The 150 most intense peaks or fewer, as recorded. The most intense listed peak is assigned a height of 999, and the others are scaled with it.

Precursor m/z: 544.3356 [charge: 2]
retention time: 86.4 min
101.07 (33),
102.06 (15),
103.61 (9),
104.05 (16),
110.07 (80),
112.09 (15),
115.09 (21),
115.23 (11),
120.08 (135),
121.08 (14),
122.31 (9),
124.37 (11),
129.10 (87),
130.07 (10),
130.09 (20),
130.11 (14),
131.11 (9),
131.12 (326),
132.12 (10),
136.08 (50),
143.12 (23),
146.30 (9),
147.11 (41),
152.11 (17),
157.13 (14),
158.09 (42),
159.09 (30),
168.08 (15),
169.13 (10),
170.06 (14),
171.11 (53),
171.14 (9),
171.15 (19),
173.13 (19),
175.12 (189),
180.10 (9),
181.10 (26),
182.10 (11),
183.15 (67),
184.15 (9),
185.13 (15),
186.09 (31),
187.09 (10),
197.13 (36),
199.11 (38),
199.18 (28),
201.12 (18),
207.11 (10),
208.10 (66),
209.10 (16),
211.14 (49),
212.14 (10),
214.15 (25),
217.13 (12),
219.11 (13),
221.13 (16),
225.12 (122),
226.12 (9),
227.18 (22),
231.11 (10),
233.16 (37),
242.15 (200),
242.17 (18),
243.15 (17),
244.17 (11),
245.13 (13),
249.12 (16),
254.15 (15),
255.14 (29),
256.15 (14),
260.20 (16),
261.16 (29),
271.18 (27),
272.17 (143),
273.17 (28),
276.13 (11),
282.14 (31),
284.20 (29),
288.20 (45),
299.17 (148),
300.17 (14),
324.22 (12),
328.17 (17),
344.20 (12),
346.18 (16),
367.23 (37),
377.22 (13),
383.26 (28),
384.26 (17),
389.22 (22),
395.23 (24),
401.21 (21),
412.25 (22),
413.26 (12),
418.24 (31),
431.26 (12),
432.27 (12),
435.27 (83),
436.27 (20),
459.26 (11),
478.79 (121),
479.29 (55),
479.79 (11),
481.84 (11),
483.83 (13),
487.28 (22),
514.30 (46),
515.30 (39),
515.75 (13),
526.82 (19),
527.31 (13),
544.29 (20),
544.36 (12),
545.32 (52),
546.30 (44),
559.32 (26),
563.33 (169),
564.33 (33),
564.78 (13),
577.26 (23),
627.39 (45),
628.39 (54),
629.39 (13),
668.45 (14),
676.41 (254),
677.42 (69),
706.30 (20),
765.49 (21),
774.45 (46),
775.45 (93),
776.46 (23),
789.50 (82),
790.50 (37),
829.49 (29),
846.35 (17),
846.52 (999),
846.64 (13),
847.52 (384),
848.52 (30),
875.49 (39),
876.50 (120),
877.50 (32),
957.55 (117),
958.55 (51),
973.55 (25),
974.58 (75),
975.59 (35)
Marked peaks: 101.07 (imm Q) | 112.09 (imm R-NH3) | 120.08 (imm F) | 121.08 (imm F M+1) | 143.12 (internal GL-CO) | 158.09 (y1-NH3) | 171.11 (internal GL) | 175.12 (y1) | 186.09 (internal QG) | 199.18 (internal LL-CO) | 214.15 (a2) | 225.12 (b2-NH3) | 226.12 (b2-NH3 M+1) | 227.18 (internal LL) | 233.16 (internal FL-CO) | 242.15 (b2) | 243.15 (b2 M+1) | 261.16 (internal FL) | 271.18 (a3) | 276.13 (internal QF) | 282.14 (b3-NH3) | 284.20 (internal GLL) | 288.20 (y2) | 299.17 (b3) | 300.17 (b3 M+1) | 384.26 (a4) | 389.22 (internal LQF) | 395.23 (b4-NH3) | 412.25 (b4) | 413.26 (b4 M+1) | 418.24 (y3-NH3) | 435.27 (y3) | 436.27 (y3 M+1) | 545.32 (y4-H2O) | 546.30 (y4-NH3) | 563.33 (y4) | 564.33 (y4 M+1) | 676.41 (y5) | 677.42 (y5 M+1) | 789.50 (y6) | 790.50 (y6 M+1) | 829.49 (y7-NH3) | 846.52 (y7) | 847.52 (y7 M+1) | 848.52 (y7 M+2) | 957.55 (y8-NH3) | 958.55 (y8-NH3 M+1) | 974.58 (y8) | 975.59 (y8 M+1)
Peptide: LQGLLQFLR - 0.99
Chemical formula: C51H86N14O12
Calculated monoisotopic mass: 1086.6550 Da
Error: +1.5 ppm
Bond coverage: 8 of 8
From protein: Probable methyltransferase-like protein 25 (METTL25, Q8N6Q8)
Protein positions: 20-28
Protein's organism: Homo sapiens
Observed mass: 1086.657 Da

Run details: Sampled organism(s): Homo sapiens. Sample details: strain: VCaP; material: prostate cancer cell line. The sample was digested using trypsin. MS/MS on Q Exactive Plus, fragmentation by HCD.